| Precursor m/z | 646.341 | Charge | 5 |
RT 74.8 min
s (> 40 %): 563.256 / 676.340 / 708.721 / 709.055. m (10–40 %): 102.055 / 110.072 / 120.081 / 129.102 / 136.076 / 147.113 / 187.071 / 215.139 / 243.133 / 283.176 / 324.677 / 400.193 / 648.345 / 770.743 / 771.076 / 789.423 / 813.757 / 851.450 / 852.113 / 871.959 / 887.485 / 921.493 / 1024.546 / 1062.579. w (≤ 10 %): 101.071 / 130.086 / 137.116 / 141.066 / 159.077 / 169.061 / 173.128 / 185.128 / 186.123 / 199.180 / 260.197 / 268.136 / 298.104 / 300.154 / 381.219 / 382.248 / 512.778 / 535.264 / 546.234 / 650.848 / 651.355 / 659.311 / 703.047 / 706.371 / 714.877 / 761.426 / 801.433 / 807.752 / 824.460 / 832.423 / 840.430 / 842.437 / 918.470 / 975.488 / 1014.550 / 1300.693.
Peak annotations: {"147.113": "y1", "260.197": "y2", "887.485": "y7", "1024.546": "y8", "512.778": "y8^2", "1300.693": "y10", "650.848": "y10^2", "714.877": "y11^2", "871.959": "y14^2", "921.493": "y15^2", "1062.579": "y18^2", "708.721": "y18^3", "770.743": "y20^3", "813.757": "y21^3", "851.450": "y22^3", "400.193": "b3", "563.256": "b4", "676.340": "b5", "789.423": "b6", "918.470": "b7", "975.488": "b8", "129.102": "y1-H2O", "130.086": "y1-NH3", "706.371": "y11-NH3^2", "546.234": "b4-NH3", "659.311": "b5-NH3", "101.071": "a1", "535.264": "a4", "648.345": "a5", "761.426": "a6", "159.077": "internal EG-CO", "169.061": "internal EG-H2O", "186.123": "internal GK", "187.071": "internal EG", "215.139": "internal LT", "243.133": "internal LE", "283.176": "internal PGK", "300.154": "internal LEG", "382.248": "internal PGKV", "102.055": "imm(E)", "110.072": "imm(H)", "136.076": "imm(Y)", "651.355": "y10^2 13C", "709.055": "y18^3 13C", "771.076": "y20^3 13C"}
What it could be:
* QRDYILEGEPGKVSNLQYLHSYLTYIK, 99%
PTMs: none
Chemical formula: C148H227N37O44
Calculated monoisotopic mass: 3226.6663 Da
Share of listed intensity explained: 85%
Bond coverage: 15 of 26
Protein: Signal recognition particle subunit SRP68 (SRP68, Q9UHB9)
Protein positions: 361-387
Species: Homo sapiens
Observed mass: 3226.669 Da

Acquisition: Source species: Homo sapiens. Experimental condition: extract: whole proteome; method: triplex SILAC (light/medium/heavy), basic reversed-phase fractionation, Q Exactive; silac mix: light DMSO, medium lenalidomide 1 uM, heavy lenalidomide 10 uM; fraction: 01. Proteolytic enzyme: trypsin. Fragmentation method: HCD.